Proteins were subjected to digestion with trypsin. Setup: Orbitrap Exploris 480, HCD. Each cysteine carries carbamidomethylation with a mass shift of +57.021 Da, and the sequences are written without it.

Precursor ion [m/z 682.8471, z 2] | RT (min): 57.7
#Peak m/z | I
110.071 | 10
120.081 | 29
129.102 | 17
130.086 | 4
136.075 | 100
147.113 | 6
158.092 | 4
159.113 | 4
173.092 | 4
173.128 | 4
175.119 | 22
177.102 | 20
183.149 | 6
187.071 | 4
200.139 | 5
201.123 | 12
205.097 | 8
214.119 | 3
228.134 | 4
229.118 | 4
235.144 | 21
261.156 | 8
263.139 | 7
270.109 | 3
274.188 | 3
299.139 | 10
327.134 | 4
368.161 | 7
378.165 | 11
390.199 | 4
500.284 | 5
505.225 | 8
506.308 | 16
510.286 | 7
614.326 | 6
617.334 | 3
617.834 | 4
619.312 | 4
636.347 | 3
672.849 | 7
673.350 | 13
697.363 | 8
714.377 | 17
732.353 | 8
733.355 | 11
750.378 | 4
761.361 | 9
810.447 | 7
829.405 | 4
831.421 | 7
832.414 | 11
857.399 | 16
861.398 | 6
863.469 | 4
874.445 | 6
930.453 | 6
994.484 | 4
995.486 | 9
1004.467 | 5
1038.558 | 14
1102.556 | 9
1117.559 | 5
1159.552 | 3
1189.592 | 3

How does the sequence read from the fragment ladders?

With a charge of 2+, the precursor at m/z 682.8471 amounts to 1363.680 Da as a neutral molecule.

Start at 19.018 (water plus a proton) and follow the y series from the C-terminus:
y1 175.119: +156.101 = R
y2 274.188: +99.069 = V
y4 500.284: +226.096 = a gap (could be E + P, in either order)
y5 614.326: +114.042 = N
y6 761.361: +147.035 = M(+15.99)
y7 874.445: +113.084 = L/I
y9 1102.556: +228.111 = a gap (could be D + L/I, or E + V, or M + P, in either order)
From the last y ion to the intact peptide (MH+): 262.13 = a gap (could be V + Y, in either order)

The b series is read from the N-terminus and starts from a proton (1.007):
b2 263.139: +262.132 = a gap (could be V + Y, in either order)
b3 378.165: +115.026 = D

Between the cleavages of b 378.165 and y 874.445, by the precursor mass: 113.08 = L/I

From these steps alone: (262.132 Da)DLLM[+15.9949]N(226.096 Da)VR. Any L could be I.

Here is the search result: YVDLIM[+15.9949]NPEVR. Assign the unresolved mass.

- YV: calculated 262.132, observed 262.132
- PE: calculated 226.095, observed 226.096
Peptide mass: 1363.681 Da (calculated).

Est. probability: 0.99
Peak labels: 175.119 y1 | 274.188 y2 | 500.284 y4 | 614.326 y5 | 761.361 y6 | 874.445 y7 | 1102.556 y9 | 263.139 b2 | 378.165 b3 | 158.092 y1-NH3 | 697.363 y6-CH4SO | 810.447 y7-CH4SO | 1038.558 y9-CH4SO | 733.355 b6-H2O | 235.144 a2 | 136.075 immonium Y